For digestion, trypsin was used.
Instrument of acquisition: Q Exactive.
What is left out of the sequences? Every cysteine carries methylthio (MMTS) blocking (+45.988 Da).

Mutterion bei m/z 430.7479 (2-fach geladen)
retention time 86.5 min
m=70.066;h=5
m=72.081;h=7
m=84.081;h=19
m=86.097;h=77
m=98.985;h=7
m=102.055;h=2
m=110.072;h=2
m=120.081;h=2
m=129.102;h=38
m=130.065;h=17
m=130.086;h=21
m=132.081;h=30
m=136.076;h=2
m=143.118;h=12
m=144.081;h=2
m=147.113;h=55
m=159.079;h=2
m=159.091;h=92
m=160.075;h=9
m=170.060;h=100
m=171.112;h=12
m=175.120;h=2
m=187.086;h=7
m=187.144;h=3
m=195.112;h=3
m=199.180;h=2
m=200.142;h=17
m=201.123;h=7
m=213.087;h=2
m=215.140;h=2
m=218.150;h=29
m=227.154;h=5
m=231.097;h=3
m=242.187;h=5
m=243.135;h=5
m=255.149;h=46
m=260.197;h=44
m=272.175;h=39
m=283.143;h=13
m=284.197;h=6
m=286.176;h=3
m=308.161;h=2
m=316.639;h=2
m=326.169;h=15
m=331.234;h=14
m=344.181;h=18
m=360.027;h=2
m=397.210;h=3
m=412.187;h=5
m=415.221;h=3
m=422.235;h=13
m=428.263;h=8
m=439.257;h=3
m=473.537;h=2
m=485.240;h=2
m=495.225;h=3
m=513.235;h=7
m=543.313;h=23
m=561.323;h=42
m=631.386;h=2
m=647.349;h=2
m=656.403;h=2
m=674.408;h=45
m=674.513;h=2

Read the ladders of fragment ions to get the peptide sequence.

Precursor record: m/z 430.7479 | charge 2+ | neutral mass 859.481 Da.

Take water plus a proton (19.018) as the start and read the y series from the C-terminus:
y1 147.113: +128.095 = K
y2 218.150: +71.037 = A
y3 331.234: +113.084 = L/I
y5 561.323: +230.089 = possibly E + T, or M + V
y6 674.408: +113.085 = L/I
From the end of the y ladder to the whole peptide (MH+): 186.08 = W

Putting the steps together: WL[230.089 Da]LAK. This is not a full sequence. Mass does not tell L from I, so L stands for either.

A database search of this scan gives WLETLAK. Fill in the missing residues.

230.089 = ET (calculated 230.090)
Its calculated mass is 859.480 Da, and the precursor gives 859.481.

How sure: 99%
Marked peaks:
y1 147.11
y2 218.15
y3 331.23
y5 561.32
y6 674.41
y1-18 129.10
y1-17 130.09
y2-17 201.12
y5-18 543.31
y6-18 656.40
a2 272.18
precursor-17^2 422.24
int(TL-28) 187.14
int(ET-18) 213.09
int(TL) 215.14
int(ET) 231.10
int(LE) 243.14
int(TLA) 286.18
int(LET-18) 326.17
int(LET) 344.18
int(ETLA) 415.22
imm K-17 84.08
imm L/I 86.10
imm E 102.06
imm W 159.09